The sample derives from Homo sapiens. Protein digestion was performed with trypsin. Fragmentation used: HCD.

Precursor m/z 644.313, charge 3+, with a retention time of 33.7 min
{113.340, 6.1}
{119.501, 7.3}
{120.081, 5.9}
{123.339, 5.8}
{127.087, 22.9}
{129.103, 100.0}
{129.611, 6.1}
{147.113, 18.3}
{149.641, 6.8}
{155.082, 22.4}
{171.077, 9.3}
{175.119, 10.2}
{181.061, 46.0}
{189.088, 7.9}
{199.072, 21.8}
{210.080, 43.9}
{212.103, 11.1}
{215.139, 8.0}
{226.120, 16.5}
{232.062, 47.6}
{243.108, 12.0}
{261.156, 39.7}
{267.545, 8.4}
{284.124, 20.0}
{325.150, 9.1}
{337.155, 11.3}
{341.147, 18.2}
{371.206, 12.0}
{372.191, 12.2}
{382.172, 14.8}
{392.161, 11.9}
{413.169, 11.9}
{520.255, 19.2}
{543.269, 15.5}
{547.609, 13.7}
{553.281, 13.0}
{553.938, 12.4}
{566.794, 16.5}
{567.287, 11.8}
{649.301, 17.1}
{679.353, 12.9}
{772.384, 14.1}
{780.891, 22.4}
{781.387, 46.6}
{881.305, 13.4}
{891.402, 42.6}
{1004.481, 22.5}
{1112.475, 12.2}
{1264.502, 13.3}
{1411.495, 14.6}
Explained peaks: {"y1": 147.113, "y2": 261.156, "y4": 520.255, "y5": 649.301, "y5^2": 325.150, "y7": 891.402, "y8": 1004.481, "y9^2": 566.794, "y13^2": 780.891, "y14^3": 553.281, "y1-18": 129.103, "y3-18": 371.206, "y3-17": 372.191, "y11-17^2": 679.353, "y13-17^2": 772.384, "b2-18": 199.072, "a2": 189.088, "int GPG": 212.103, "int PGE": 284.124, "int GPGE": 341.147, "int PGEE": 413.169}
Proposed sequence: ESGPGEELKINQEMQNK
Confidence: 99%
Protein: BBSome complex member BBS7 (BBS7, Q8IWZ6)
Position in protein: 325-341
Order not shown by the fragments: E1-G3, G5-L8, N11-Q12, M14-Q15